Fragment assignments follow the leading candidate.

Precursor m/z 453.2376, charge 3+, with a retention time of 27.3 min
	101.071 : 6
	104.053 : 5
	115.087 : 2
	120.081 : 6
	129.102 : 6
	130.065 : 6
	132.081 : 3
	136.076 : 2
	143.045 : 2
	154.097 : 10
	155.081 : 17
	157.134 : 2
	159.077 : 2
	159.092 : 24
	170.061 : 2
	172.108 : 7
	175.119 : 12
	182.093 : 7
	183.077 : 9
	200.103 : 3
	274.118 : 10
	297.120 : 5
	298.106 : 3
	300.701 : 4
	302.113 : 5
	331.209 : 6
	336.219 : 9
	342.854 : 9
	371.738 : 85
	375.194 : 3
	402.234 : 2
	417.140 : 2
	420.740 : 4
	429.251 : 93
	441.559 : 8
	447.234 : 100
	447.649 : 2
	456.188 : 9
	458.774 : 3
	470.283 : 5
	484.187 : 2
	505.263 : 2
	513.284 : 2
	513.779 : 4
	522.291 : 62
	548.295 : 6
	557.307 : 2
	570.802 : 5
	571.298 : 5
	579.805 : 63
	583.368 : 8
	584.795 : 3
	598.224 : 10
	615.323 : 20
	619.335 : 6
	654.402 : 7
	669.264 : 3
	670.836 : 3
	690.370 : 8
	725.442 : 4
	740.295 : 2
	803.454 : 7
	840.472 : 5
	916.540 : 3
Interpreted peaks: 175.119 y1 +R, 331.209 y3 +GV, 300.701 y5 2+ +LR, 336.219 y6 2+ +A, 371.738 y7 2+ +A, 429.251 y8 2+ +D, 522.291 y9 2+ +W, 579.805 y10 2+ +D, 615.323 y11 2+ +A, 200.103 b2 +QA, 470.283 y4-NH3, 583.368 y5-NH3, 654.402 y6-NH3, 725.442 y7-NH3, 840.472 y8-NH3, 420.740 y8-NH3 2+, 513.284 y9-H2O 2+, 513.779 y9-NH3 2+, 570.802 y10-H2O 2+, 182.093 b2-H2O, 183.077 b2-NH3, 297.120 b3-H2O, 298.106 b3-NH3, 484.187 b4-NH3, 598.224 b5-H2O, 669.264 b6-H2O, 740.295 b7-H2O, 101.071 a1, 172.108 a2, 447.234 precursor-H2O 3+, 274.118 internal-DW-CO, 302.113 internal-DW, 417.140 internal-DWD, 159.092 immonium W
Peptide: QADWDAALRGVR - 99%
Mods: none
Formula: C58H92N20O18
Precursor mass error: +0.8 ppm
Bonds covered: 9 of 11
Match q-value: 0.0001
Protein match: Methylmalonyl-CoA mutase (Amuc_1984, B2UNS9)
Protein positions: 131-142
Taxon: Akkermansia muciniphila
Stretches of unproven order: L8-R9, G10-V11
Likely also present: MQAIILAAGMGKR (3+), giving 548.295 y5, 619.335 y6, 690.370 y7, 803.454 y8, 916.540 y9

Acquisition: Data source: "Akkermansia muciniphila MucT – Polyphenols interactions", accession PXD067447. This one is from Akkermansia muciniphila ATCC BAA-835. Sample conditions: strain: MucT (ATCC BAA-835); material: cells; medium: basal medium; treatment: vehicle control; time: 21 h. Enzymatic digestion was performed using trypsin. The instrument in this experiment was Orbitrap Exploris 480; ions were fragmented by HCD.